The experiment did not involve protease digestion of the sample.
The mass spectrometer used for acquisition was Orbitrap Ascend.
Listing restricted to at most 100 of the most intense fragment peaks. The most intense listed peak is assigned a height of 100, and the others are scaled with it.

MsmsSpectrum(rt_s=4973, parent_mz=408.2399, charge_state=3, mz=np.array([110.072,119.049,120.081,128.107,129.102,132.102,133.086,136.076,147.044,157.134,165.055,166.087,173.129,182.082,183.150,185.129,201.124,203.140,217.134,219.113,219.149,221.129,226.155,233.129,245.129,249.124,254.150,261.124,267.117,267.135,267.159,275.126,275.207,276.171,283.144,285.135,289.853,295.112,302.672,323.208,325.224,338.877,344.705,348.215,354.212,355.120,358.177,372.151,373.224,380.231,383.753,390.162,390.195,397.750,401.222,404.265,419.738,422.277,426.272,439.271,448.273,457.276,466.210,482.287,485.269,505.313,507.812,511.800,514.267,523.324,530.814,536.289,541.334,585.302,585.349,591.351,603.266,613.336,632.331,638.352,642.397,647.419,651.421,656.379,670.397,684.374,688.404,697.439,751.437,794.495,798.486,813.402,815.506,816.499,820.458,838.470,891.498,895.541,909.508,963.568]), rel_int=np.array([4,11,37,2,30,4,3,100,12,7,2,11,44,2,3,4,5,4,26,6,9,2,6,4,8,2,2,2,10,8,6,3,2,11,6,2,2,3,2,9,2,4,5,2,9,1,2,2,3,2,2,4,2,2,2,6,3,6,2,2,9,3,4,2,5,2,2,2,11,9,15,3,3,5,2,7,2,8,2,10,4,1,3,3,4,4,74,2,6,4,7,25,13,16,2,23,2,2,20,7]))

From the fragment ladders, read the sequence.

Precursor m/z 408.2399, charge 3+, neutral mass 1221.698 Da.

y series from the C-terminal end, starting value H2O + H+ (19.018):
y2 275.207: +256.189 = a mass that would fit K + K
y3 422.277: +147.070 = F
y4 523.324: +101.047 = T
y5 638.352: +115.028 = D
y6 751.437: +113.085 = L/I
y7 838.470: +87.033 = S
y8 909.508: +71.038 = A
What remains between the final y ion and the whole peptide (MH+)? 313.20 = residues left unassigned

Combined: [313.20]ASLDTF[256.189]. These steps give only the mass of each gap. Any L could be I.

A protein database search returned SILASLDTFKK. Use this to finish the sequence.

313.20 = SIL (calculated 313.200)
256.189 = KK (calculated 256.190)
The peptide's calculated mass is 1221.697 Da.

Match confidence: 0.99
Interpreted peaks:
- 275.207: y2
- 422.277: y3
- 523.324: y4
- 638.352: y5
- 751.437: y6
- 838.470: y7
- 419.738: y7++
- 909.508: y8
- 511.800: y9++
- 201.124: b2
- 129.102: y1-H2O
- 404.265: y3-H2O
- 505.313: y4-H2O
- 820.458: y7-H2O
- 891.498: y8-H2O
- 173.129: a2
- 120.081: immonium F